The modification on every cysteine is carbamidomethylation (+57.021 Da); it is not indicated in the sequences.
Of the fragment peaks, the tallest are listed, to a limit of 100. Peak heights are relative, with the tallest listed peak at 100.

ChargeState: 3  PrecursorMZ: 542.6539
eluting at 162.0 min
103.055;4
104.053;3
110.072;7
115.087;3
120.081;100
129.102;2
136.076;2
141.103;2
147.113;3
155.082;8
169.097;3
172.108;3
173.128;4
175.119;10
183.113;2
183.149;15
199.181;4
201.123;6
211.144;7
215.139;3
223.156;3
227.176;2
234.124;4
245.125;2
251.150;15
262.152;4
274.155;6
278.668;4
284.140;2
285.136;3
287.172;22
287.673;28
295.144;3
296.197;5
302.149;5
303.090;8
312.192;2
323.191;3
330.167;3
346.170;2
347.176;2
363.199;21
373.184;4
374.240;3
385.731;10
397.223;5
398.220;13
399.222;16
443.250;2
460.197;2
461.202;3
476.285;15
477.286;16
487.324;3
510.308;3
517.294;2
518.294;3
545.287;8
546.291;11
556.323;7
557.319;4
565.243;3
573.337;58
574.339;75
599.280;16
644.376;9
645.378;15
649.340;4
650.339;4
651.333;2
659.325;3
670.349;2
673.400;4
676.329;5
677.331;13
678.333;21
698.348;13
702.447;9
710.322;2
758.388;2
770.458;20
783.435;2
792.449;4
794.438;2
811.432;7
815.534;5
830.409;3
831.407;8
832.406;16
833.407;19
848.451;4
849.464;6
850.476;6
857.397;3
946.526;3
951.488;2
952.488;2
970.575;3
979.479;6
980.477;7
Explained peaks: 147.113 = y1 +K | 702.447 = y6 | 815.534 = y7 +L | 373.184 = b3 +RES | 599.280 = b5 +PE | 698.348 = b6 +V | 811.432 = b7 +L | 129.102 = y1-H2O | 670.349 = a6 | 783.435 = a7
Sequence: RESPEVLLTLDILK 0.90
Mods: none; Chemical formula: C73H128N18O23; Monoisotopic mass: 1624.9400 Da; Mass error: -0.1 ppm; Cleavages seen: 6 of 13; From protein: Cytoplasmic dynein 1 heavy chain 1 (DYNC1H1, Q14204); Location: 292-305; Residues whose order the peaks leave open: R1-S3, P4-E5, T9-L13

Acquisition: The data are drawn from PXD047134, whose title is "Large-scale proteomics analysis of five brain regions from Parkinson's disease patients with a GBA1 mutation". organism=Homo sapiens. Recorded for this sample: material: brain tissue; clinical group: idiopathic Parkinson's disease. The proteins had been digested by trypsin. Fragmentation: HCD; instrument: Q Exactive HF.